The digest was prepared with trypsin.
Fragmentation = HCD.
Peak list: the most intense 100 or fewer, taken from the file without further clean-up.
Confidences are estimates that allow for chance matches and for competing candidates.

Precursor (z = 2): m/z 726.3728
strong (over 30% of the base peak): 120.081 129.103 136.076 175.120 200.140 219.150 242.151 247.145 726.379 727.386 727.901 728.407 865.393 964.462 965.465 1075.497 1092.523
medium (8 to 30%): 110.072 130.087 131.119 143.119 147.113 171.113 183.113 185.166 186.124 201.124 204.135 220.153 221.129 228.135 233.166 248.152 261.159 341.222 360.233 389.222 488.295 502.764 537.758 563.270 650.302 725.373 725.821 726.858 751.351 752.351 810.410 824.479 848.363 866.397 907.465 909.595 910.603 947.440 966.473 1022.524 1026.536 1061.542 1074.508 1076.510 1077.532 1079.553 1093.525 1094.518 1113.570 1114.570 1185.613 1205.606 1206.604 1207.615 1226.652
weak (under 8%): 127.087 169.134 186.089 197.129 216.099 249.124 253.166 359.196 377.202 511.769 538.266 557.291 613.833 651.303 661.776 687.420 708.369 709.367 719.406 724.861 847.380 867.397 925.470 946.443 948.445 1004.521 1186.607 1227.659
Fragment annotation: 247.145 = b(2), 726.379 = prec++, 219.150 = a(2), 120.081 = imm. F, 964.462 = y(9), 865.393 = y(8), 129.103 = y(1)-H2O, 200.140 = int(QV-CO), 1092.523 = y(10), 242.151 = int(IQ), 1075.497 = y(10)-NH3, 965.465 = y(9) isotope, 1205.606 = y(11), 228.135 = int(QV), 866.397 = y(8) isotope, 650.302 = y(6), 147.113 = y(1), 751.351 = y(7), 1076.510 = y(10)-NH3 isotope, 563.270 = y(5), 1093.525 = y(10) isotope, 233.166 = int(FI-CO), 1206.604 = y(11) isotope, 360.233 = b(3), 1207.615 = y(11) 2nd isotope, 341.222 = int(IQV), 130.087 = y(1)-NH3, 220.153 = a(2) isotope, 389.222 = int(FIQ), 966.473 = y(9) 2nd isotope, 1074.508 = y(10)-H2O, 848.363 = y(8)-NH3, 947.440 = y(9)-NH3, 752.351 = y(7) isotope, 261.159 = int(FI), 537.758 = y(10)-H2O++, 847.380 = y(8)-H2O, 867.397 = y(8) 2nd isotope, 359.196 = y(3)-H2O, 651.303 = y(6) isotope, 377.202 = y(3), 216.099 = int(NT), 948.445 = y(9)-NH3 isotope
Best candidate: VFIQVNTSGEETK
Match confidence: near certain
Could also be: -
Modifications: none
Molecular formula: C63H102N16O23
Calculated monoisotopic mass: 1450.7304 Da
Precursor error: +0.5 ppm
Cleavages seen: 9 of 12
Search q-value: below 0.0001
Neutral mass: 1450.731 Da